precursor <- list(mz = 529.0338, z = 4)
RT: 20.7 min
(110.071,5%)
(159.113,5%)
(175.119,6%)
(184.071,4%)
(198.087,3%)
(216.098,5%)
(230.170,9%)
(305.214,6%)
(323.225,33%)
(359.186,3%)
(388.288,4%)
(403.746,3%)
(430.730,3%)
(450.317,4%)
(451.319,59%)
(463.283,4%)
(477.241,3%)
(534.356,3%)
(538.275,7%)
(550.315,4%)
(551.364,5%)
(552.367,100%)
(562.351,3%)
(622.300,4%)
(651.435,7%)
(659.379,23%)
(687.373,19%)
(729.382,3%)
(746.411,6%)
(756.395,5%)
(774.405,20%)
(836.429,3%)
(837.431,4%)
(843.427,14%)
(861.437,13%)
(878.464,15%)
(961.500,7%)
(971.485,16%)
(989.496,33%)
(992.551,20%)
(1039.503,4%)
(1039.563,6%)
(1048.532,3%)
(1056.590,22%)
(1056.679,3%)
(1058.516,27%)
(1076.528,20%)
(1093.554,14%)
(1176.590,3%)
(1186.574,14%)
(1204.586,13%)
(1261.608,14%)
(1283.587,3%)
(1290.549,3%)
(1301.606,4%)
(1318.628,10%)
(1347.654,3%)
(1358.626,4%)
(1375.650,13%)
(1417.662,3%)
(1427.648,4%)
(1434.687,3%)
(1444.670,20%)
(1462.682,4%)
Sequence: (tmtpro)-ASSHSSQSQGGGSVTK(tmtpro)
Estimated probability: 0.99
Modified residues: a TMTpro tag on the N-terminus and a TMTpro tag on K16; Chemical formula: C74[13C]14H147N23[15N]4O32; Error: +0.2 ppm; Cleavages seen: 14 of 15; Protein: Prelamin-A/C (Lmna, P48678); Protein positions: 402-417; Neutral mass: 2112.106 Da; Stretches of unproven order: A1-S2
Peak identities: {"y1 +K(tmtpro)": 451.319, "y2 +T": 552.367, "y3 +V": 651.435, "b2 +(tmtpro)-AS": 463.283, "b3 +S": 550.315, "b4 +H": 687.373, "b5 +S": 774.405, "b6 +S": 861.437, "b7 +Q": 989.496, "b8 +S": 1076.528, "b9 +Q": 1204.586, "b10 +G": 1261.608, "b11 +G": 1318.628, "b12 +G": 1375.650, "b13 +S": 1462.682, "y2-H2O": 534.356, "b5-H2O": 756.395, "b6-H2O": 843.427, "b7-H2O": 971.485, "b8-H2O": 1058.516, "b9-H2O": 1186.574, "b10-H2O^2+": 622.300, "b11-NH3": 1301.606, "b12-NH3": 1358.626, "b13-H2O": 1444.670, "a4": 659.379, "a5": 746.411, "a7": 961.500, "a8": 1048.532, "a9": 1176.590, "a12": 1347.654, "a13": 1434.687, "int(SQ-H2O)": 198.087, "int(SQ)": 216.098, "immonium H": 110.071, "whole tag": 305.214}

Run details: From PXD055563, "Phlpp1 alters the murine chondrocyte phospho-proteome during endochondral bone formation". Taxonomy: Mus musculus. The sample: material: chondrocytes; extract: total protein (unenriched); fraction: 03. Enzyme used for proteolysis: trypsin. Run on Orbitrap Fusion Lumos.